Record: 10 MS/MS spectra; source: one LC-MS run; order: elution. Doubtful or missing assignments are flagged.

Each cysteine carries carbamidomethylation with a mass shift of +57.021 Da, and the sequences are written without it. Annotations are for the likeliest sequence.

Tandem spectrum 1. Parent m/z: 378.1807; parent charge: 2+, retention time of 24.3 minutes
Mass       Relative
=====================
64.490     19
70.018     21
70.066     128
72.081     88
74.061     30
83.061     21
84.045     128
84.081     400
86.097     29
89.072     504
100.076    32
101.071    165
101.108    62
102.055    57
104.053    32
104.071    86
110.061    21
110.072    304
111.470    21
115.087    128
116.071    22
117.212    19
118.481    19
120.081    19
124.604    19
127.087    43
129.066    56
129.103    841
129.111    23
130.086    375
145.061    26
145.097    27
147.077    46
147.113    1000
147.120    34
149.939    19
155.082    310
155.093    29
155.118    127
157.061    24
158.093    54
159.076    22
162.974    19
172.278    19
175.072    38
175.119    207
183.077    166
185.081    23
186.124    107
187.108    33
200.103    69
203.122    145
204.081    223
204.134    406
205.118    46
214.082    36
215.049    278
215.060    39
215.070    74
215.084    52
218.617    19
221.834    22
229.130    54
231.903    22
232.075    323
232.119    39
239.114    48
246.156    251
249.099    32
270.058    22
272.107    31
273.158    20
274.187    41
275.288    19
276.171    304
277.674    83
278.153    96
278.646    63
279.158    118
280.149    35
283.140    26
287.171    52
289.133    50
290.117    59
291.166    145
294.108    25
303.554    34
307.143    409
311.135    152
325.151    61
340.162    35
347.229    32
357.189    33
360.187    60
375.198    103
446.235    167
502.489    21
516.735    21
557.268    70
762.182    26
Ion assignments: nothing assigned
Suggested sequence: not identified

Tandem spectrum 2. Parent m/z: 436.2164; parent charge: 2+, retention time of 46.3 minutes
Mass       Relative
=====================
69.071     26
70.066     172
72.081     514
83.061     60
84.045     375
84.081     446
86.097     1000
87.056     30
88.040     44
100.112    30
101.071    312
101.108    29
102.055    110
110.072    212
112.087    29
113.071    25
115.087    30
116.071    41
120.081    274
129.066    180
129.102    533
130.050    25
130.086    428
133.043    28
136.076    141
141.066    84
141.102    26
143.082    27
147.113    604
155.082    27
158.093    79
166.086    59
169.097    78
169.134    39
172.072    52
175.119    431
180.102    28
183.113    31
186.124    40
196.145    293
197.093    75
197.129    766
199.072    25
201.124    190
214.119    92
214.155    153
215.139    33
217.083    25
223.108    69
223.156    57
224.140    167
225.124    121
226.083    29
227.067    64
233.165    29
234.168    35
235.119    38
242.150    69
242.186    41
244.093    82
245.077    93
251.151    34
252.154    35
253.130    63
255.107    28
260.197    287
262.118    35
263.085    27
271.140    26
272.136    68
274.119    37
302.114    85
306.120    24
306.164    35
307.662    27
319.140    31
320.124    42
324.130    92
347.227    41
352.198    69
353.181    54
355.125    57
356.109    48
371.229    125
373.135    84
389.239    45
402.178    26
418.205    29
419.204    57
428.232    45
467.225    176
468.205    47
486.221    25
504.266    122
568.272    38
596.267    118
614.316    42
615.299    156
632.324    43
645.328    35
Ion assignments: nothing assigned
Suggested sequence: unidentified

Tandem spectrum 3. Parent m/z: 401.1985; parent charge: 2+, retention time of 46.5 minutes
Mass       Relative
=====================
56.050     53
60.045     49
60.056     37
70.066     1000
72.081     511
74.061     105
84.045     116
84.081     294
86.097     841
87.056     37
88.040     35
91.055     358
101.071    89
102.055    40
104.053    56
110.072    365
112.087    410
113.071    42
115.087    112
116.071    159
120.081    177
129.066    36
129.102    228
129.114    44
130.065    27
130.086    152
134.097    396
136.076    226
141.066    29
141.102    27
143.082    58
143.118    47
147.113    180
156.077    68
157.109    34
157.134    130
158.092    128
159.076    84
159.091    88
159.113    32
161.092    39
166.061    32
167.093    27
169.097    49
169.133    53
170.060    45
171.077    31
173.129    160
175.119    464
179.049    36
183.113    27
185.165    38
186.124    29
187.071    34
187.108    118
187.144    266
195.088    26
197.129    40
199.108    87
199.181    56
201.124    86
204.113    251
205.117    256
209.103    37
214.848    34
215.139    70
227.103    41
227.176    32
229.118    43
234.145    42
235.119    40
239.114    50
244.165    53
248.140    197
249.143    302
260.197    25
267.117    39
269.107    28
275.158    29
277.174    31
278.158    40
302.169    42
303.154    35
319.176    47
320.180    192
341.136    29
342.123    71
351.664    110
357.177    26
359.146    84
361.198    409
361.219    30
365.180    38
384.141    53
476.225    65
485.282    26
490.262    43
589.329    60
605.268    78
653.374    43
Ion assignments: nothing assigned
Suggested sequence: no confident match

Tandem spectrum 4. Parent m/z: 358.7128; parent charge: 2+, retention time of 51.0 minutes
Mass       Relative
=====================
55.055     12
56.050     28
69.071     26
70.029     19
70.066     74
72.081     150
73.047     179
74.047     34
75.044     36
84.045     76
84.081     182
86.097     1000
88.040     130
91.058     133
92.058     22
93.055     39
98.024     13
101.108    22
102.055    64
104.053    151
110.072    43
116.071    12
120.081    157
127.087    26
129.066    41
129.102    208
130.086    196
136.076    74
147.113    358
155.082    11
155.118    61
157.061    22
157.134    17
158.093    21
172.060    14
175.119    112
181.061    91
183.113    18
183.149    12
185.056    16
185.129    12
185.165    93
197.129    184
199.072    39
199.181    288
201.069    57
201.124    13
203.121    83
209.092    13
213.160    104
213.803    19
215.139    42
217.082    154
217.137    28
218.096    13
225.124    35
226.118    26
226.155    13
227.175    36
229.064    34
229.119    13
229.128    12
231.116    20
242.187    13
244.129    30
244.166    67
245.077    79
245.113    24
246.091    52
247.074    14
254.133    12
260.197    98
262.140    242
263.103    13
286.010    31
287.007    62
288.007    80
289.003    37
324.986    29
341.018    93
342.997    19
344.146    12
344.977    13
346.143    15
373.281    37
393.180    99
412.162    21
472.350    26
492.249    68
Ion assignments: nothing assigned
Suggested sequence: unknown

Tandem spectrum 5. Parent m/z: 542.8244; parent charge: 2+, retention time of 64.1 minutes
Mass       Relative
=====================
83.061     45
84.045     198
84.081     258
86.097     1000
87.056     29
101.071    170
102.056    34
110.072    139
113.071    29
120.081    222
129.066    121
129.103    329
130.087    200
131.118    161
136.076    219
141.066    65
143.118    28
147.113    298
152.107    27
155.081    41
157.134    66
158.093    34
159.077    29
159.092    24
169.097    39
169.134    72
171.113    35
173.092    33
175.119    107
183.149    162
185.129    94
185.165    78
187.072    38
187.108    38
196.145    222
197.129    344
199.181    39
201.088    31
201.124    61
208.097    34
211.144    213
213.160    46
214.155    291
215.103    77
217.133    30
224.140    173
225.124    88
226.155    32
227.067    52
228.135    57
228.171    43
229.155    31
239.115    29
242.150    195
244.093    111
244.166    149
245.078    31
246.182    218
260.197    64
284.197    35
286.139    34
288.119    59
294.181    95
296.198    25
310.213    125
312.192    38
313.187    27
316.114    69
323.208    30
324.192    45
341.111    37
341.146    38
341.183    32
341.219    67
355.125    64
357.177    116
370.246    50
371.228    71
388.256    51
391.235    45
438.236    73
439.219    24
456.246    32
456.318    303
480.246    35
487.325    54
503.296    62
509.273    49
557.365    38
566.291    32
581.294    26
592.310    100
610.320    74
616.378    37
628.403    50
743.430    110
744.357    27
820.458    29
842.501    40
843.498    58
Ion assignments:
147.113: y1 +K
246.182: y2 +V
456.318: y4 +PI
557.365: y5 +T
628.403: y6 +A
743.430: y7 +D
842.501: y8 +V
242.150: b2 +QL
341.219: b3 +V
456.246: b4 +D
129.103: y1-H2O
130.087: y1-NH3
228.171: y2-H2O
229.155: y2-NH3
224.140: b2-H2O
225.124: b2-NH3
323.208: b3-H2O
324.192: b3-NH3
438.236: b4-H2O
439.219: b4-NH3
509.273: b5-H2O
610.320: b6-H2O
820.458: b8-H2O
101.071: a1
214.155: a2
286.139: VDA internal
288.119: DAT internal
294.181: TPI-H2O internal
310.213: PIV internal
312.192: TPI internal
84.045: immonium Q-NH3
84.081: immonium K-NH3
86.097: immonium L/I
843.498: y8 isotope
Suggested sequence: QLVDATPIVK isolated at M+1
Confidence: highly likely
Other contenders: nothing close

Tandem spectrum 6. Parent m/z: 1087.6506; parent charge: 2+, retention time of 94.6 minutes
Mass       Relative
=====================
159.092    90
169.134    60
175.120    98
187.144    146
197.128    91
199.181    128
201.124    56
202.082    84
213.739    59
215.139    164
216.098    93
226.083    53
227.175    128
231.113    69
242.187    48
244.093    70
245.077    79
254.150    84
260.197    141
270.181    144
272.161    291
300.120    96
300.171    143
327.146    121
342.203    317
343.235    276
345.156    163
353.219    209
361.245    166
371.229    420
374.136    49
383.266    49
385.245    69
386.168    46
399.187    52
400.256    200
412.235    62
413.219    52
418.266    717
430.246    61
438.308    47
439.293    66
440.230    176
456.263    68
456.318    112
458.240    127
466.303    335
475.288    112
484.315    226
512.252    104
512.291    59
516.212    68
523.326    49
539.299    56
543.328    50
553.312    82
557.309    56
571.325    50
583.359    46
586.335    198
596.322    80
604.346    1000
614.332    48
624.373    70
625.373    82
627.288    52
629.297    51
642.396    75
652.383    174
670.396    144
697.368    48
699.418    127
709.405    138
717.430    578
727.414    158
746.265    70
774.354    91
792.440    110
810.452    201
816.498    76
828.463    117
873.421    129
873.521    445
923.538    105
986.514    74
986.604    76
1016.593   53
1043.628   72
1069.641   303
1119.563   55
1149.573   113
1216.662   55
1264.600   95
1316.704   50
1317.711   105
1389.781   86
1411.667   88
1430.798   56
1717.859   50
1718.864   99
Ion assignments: nothing assigned
Suggested sequence: no reliable match

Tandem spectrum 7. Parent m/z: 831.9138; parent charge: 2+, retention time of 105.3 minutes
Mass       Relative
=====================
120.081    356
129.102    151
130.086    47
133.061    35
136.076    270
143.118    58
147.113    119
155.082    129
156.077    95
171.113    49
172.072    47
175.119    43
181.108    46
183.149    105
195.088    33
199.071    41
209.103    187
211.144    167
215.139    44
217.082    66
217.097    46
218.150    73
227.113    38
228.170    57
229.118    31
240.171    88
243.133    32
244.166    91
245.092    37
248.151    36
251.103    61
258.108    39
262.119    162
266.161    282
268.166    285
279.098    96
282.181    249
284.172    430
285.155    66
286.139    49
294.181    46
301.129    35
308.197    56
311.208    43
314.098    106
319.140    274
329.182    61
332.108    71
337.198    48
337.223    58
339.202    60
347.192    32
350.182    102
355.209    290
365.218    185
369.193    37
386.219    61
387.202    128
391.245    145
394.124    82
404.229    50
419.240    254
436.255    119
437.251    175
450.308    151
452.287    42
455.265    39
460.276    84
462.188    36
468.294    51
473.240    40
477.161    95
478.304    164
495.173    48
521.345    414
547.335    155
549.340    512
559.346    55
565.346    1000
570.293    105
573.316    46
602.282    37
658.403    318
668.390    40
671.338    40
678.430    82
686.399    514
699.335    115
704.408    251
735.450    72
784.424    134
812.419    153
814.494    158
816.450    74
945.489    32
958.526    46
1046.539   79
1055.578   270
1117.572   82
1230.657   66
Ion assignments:
147.113: y1 +K
244.166: y2 +P
958.526: y8
1055.578: y9 +P
279.098: b2 +YD
394.124: b3 +D
495.173: b4 +T
129.102: y1-H2O
130.086: y1-NH3
477.161: b4-H2O
251.103: a2
120.081: immonium F
136.076: immonium Y
Suggested sequence: YDDTLPPLFDELPK
Confidence: more likely than not
Other contenders: nothing close
Likely also present: FNGILATEGAEVLEAK (2+), giving y2 218.150, b2 262.119, b3 319.140, y3 347.192, y4 460.276, y5 559.346, y8 816.450, y9 945.489, y10 1046.539, y11 1117.572, y12 1230.657

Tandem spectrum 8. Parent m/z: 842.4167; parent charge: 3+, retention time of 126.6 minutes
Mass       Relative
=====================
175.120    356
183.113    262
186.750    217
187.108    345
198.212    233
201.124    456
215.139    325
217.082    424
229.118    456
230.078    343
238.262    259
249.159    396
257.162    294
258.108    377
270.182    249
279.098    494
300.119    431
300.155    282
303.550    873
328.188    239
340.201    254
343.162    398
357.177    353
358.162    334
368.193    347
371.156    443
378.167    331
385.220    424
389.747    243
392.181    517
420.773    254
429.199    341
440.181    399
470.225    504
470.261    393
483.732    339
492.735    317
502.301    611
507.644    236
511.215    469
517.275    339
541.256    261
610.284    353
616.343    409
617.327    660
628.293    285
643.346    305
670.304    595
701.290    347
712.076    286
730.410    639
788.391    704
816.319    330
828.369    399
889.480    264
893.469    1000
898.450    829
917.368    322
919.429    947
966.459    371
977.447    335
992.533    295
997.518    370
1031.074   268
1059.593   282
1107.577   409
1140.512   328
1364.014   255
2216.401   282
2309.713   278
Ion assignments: nothing assigned
Suggested sequence: unidentified

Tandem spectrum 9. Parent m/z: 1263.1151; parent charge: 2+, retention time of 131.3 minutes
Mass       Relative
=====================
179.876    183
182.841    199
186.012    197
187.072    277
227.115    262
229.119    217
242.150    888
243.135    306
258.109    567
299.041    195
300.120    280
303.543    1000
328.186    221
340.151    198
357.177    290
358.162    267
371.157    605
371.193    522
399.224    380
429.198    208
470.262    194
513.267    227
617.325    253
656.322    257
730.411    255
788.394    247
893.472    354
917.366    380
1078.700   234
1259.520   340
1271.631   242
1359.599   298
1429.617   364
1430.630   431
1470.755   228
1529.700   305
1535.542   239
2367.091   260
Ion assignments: nothing assigned
Suggested sequence: no peptide assigned

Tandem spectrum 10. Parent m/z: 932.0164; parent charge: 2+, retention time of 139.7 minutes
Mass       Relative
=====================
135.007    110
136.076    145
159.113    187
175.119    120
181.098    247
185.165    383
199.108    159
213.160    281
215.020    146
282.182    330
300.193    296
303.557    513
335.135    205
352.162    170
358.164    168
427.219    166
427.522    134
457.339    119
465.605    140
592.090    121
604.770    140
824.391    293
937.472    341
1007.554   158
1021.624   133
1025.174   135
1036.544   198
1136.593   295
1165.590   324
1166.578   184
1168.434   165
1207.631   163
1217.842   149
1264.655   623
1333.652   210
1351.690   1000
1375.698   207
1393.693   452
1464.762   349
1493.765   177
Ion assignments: nothing assigned
Suggested sequence: unidentified
Some peaks fit a peptide that may have been co-isolated: GNPTVEVEVLTESGAFGR (2+), giving y1 175.119, y8 824.391, y9 937.472, y10 1036.544, y11 1165.590, y12 1264.655, y13 1393.693

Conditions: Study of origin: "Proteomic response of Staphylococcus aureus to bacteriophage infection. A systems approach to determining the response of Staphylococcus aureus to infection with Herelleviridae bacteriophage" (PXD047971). Sample origin: Staphylococcus aureus. Conditions of this sample: strain: SA191REV (sequence type 239); material: cells; medium: LB. Digested with trypsin. Spectrometer: Q Exactive HF.